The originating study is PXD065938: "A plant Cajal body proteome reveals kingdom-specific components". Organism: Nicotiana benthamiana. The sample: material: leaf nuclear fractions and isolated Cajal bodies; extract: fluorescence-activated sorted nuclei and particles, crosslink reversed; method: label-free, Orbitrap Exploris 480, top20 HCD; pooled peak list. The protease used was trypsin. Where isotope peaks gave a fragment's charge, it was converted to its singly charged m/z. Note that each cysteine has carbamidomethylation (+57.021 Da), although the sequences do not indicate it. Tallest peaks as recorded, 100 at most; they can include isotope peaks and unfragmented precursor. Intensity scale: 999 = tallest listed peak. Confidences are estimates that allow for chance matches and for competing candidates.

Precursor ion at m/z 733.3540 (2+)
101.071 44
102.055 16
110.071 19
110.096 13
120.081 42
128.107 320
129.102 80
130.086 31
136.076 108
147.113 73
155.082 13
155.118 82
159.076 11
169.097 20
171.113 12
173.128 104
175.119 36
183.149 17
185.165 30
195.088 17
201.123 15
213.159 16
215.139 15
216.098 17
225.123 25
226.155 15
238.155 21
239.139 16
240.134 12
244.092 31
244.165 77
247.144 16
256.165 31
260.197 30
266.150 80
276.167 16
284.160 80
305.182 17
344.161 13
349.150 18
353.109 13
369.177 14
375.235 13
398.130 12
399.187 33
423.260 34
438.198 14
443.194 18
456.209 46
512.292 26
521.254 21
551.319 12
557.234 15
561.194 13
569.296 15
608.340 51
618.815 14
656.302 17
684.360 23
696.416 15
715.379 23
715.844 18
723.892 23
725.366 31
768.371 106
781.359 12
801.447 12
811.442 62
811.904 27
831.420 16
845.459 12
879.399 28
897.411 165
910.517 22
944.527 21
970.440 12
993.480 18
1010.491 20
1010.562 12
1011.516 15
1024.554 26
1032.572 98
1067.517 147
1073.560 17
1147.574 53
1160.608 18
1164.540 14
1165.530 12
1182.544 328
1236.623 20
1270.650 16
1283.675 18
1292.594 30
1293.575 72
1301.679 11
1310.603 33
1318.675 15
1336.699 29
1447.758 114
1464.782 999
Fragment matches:
147.113,y1
260.197,y2
423.260,y3
551.319,y5
608.340,y6
768.371,y7
897.411,y8
1010.491,y9
1067.517,y10
1182.544,y11
1310.603,y12
284.160,b2
399.187,b3
456.209,b4
569.296,b5
129.102,y1-H2O
130.086,y1-NH3
879.399,y8-H2O
1164.540,y11-H2O
1292.594,y12-H2O
1293.575,y12-NH3
266.150,b2-H2O
438.198,b4-H2O
128.107,a1
256.165,a2
171.113,int GL
216.098,int QD-CO
244.092,int QD
349.150,int GGAY
101.071,imm Q
102.055,imm E
136.076,imm Y
Call: [Acetyl]-LQDGLECGGAYLK (85%); alternatively something else (15%)
Molecular formula: C63H100N16O22S
Mass error: +1.1 ppm
Matched intensity: 44%
Bond coverage: 11 of 12
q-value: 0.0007
Residues the ladder does not order: G9-A10